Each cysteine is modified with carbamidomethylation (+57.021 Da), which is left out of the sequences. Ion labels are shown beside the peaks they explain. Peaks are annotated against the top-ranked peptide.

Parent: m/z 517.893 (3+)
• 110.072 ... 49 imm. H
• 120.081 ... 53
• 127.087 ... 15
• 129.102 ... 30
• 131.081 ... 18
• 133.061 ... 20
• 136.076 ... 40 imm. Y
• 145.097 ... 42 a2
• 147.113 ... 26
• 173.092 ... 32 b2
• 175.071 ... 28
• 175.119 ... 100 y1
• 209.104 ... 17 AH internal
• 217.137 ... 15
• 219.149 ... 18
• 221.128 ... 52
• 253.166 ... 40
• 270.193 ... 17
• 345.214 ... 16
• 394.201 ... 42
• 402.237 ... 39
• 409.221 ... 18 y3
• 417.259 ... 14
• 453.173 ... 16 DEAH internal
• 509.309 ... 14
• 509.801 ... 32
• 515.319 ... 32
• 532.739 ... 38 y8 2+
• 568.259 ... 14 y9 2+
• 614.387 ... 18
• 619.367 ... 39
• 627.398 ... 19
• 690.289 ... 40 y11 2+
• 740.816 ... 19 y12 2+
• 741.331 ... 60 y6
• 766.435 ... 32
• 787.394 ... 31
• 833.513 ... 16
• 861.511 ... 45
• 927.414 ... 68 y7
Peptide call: ATDEAHWSNMYAR (confidence 0.99)
Molecular formula: C66H94N20O22S
Calculated monoisotopic mass: 1550.6572 Da
Bond coverage: 8 of 12
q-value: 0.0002
Protein: Translation initiation factor 4F, ribosome/mRNA-bridging subunit (EIF-4G) (A0A0F7SGR1)
Protein positions: 1102-1114
Organism: Phaffia rhodozyma
Precursor neutral mass: 1550.657 Da
Likely co-fragmented peptide: LRFPLPHR, 2+, precursor 518.31. Ions: b2 270.193, b3 417.259, y5 619.367, b5 627.398, y6 766.435, b7 861.511

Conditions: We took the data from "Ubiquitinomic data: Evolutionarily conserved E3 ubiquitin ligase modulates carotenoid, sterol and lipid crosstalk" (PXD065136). The material is from Phaffia rhodozyma. Sample details: strain: CBS 6938; genotype: wild type; material: cells; time: 12 h culture; extract: K-ε-GG ubiquitin remnant peptide enrichment. The protease used was trypsin. These are HCD spectra acquired on Q Exactive HF-X.